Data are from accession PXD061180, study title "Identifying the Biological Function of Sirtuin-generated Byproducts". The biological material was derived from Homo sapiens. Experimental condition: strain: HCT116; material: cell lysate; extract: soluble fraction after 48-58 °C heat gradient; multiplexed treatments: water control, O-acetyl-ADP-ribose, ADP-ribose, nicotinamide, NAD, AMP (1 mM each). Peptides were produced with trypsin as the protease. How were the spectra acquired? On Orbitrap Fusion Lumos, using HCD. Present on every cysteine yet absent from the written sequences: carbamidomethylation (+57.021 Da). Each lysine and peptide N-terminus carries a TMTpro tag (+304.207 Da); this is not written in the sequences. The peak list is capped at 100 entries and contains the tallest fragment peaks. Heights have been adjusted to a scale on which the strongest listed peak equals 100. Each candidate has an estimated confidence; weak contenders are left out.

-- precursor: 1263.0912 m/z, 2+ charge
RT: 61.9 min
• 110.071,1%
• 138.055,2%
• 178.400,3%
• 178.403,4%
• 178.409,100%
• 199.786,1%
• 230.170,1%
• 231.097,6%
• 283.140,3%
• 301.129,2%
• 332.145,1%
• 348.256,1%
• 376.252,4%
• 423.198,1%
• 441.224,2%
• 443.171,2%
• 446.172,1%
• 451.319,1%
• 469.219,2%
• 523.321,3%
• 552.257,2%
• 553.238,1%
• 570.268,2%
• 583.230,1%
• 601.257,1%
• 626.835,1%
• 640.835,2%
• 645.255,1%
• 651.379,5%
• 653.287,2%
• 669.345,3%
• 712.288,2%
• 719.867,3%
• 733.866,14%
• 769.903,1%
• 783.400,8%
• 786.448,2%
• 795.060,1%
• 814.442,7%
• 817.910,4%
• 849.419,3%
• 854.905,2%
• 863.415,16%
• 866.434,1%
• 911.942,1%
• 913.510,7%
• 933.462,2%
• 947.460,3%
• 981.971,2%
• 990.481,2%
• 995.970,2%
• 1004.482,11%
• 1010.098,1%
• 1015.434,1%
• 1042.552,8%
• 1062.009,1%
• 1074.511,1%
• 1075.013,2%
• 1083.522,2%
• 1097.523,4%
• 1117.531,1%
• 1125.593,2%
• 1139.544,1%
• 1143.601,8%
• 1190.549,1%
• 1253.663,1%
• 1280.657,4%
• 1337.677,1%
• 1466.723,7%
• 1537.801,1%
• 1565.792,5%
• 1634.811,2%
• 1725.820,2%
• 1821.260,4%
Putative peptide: AFQYVETHGEVCPANWTPD [near certain]
Mods: only the fixed ones | Monoisotopic mass: 2524.1654 Da | Explained intensity: 47% | Bonds covered: 17 of 18 | From protein: Thioredoxin-dependent peroxide reductase, mitochondrial (PRDX3, P30048) | Location: 218-236 | Observed mass: 2524.168 Da | Order not fixed by the main ion series: P18-D19
Marked peaks:
* 110.071 = immonium H
* 231.097 = y2+
* 283.140 = internal PAN
* 301.129 = internal NW
* 332.145 = y3+
* 348.256 = a1+
* 376.252 = b1+
* 423.198 = internal HGEV
* 443.171 = internal CPAN
* 446.172 = internal GEVC
* 469.219 = internal PANW
* 523.321 = b2+
* 570.268 = internal PANWT
* 651.379 = b3+
* 669.345 = b9++
* 733.866 = b10++
* 783.400 = b11++
* 786.448 = a4+
* 814.442 = b4+
* 854.905 = b12-NH3++
* 863.415 = b12++
* 911.942 = b13++
* 913.510 = b5+
* 947.460 = b14++
* 995.970 = b15-NH3++
* 1004.482 = b15++
* 1042.552 = b6+
* 1097.523 = b16++
* 1125.593 = b7-H2O+
* 1143.601 = b7+
* 1280.657 = b8+
* 1337.677 = b9+
* 1466.723 = b10+
* 1537.801 = a11+
* 1565.792 = b11+
* 1725.820 = b12+